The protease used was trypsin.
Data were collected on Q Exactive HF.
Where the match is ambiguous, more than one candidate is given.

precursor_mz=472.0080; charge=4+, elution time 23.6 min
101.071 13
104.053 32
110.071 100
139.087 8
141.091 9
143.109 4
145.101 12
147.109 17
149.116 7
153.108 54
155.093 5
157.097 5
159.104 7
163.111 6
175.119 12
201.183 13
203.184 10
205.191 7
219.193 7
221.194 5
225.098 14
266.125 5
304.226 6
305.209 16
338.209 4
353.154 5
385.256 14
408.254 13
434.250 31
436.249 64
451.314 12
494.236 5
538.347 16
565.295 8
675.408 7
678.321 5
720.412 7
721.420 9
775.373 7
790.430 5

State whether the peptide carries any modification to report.
Yes. The peptide carries the following: an iTRAQ 8-plex tag on the N-terminus and an iTRAQ 8-plex tag on K11.

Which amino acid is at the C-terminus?
Residue: lysine (K).

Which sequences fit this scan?
(+304.21)-MPPSHQLDHSK(+304.21) (confidence 99%)

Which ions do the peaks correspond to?
- Q immonium, 101.071
- M immonium, 104.053
- H immonium, 110.071
- SH internal, 225.098
- HQ internal, 266.125
- cleaved tag, 305.209
- y(3)++, 338.209
- SHQ internal, 353.154
- a(1), 408.254
- b(1), 436.249
- y(1), 451.314
- HQLD internal, 494.236
- y(2), 538.347
- y(3), 675.408
- PSHQLD internal, 678.321
- y(4), 790.430

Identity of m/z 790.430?
mz=790.430; ion=y(4); description=the last 4 residues (DHSK), charge 1+

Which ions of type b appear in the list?
b1.

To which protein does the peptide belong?
Rho GTPase activating protein 1 (A0A8C2S543), residues 93 to 103; the same sequence is also encoded elsewhere (other genes: 3).

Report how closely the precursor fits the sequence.
Compared with the calculated m/z (472.0107), the error amounts to -5.7 ppm.